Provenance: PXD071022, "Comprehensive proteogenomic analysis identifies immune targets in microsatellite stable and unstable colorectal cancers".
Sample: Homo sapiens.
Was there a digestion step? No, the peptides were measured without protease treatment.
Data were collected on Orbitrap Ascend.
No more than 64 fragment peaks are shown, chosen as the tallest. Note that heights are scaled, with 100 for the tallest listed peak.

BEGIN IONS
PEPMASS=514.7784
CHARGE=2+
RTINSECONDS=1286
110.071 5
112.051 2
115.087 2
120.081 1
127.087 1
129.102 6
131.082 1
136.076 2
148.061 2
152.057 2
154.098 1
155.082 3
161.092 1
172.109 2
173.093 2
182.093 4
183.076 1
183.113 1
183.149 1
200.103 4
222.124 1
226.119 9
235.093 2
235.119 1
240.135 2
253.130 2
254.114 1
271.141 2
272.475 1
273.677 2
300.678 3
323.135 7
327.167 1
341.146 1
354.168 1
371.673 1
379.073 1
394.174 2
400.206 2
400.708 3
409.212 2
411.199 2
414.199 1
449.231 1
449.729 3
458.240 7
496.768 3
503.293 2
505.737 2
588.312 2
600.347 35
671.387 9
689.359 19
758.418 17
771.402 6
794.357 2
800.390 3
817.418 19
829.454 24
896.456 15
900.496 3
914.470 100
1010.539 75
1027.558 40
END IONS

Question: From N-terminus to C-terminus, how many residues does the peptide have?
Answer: 11 amino acid residues.

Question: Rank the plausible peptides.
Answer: QAASAPSRVAA (almost certain, 99%)

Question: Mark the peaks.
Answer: y2 (161.09); a2 (172.11); b2-H2O (182.09); b2-NH3 (183.08); b2 (200.10); b3-H2O (253.13); b3-NH3 (254.11); b3 (271.14); y6++ (300.68); ASAP internal (327.17); b4-NH3 (341.15); b5-H2O (411.20); y5 (503.29); y6 (600.35); y7 (671.39); y8 (758.42); y9 (829.45); y10 (900.50)

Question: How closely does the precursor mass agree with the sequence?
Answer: Theory gives m/z 514.7778; the error is then +1.2 ppm.